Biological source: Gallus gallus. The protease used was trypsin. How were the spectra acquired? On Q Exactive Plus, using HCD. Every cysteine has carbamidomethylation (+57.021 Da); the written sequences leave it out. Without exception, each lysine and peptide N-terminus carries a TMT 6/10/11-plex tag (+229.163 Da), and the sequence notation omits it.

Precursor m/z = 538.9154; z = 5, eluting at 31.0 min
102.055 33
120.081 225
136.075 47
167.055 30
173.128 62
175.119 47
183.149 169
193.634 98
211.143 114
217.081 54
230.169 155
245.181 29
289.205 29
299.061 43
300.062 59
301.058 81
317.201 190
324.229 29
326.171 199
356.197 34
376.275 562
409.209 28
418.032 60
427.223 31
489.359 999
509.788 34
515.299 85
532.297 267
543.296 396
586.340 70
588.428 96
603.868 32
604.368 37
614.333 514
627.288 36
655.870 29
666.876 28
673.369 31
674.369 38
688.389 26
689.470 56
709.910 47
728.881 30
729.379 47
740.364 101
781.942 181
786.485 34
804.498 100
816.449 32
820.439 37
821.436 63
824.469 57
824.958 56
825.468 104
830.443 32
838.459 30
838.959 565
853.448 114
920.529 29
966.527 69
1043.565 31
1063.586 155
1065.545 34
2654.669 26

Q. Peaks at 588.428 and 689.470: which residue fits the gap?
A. The separation is 101.042, consistent with threonine (T) at residue mass 101.048.

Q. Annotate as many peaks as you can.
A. y1 at 376.275; y2 at 489.359; y2 2+ at 245.181; y3 at 588.428; y4 at 689.470; y5 at 804.498; b1 at 317.201; b3 at 543.296; b4 at 614.333; b6 at 824.469; b9 2+ at 603.868; b11 2+ at 709.910; b13 2+ at 781.942; b14 2+ at 838.959; y5-H2O at 786.485; b14-NH3 2+ at 830.443; a1 at 289.205; a3 at 515.299; a4 at 586.340; int(PL-CO) at 183.149; int(PL) at 211.143; int(DT) at 217.081; int(PLI) at 324.229; int(PLD) at 326.171; E immonium at 102.055; cleaved tag at 230.169; b9 2+ iso1 at 604.368

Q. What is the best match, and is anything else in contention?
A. {"SPEAPLIIRPDSGNPLDTVLK": "confident"}

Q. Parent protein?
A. Nicotinamide phosphoribosyltransferase (NAMPTP1, A0A8V0Y502), residues 304 to 324 (shared; other genes: 2).

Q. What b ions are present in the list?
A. b1, b3, b4, b6, b9, b11, b13 and b14.

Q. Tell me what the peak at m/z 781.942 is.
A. The peak at m/z 781.942 belongs to b13 2+, i.e. the first 13 residues (SPEAPLIIRPDSG), charge 2+.

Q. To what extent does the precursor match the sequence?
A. The calculated m/z is 538.9157, so the error is -0.5 ppm.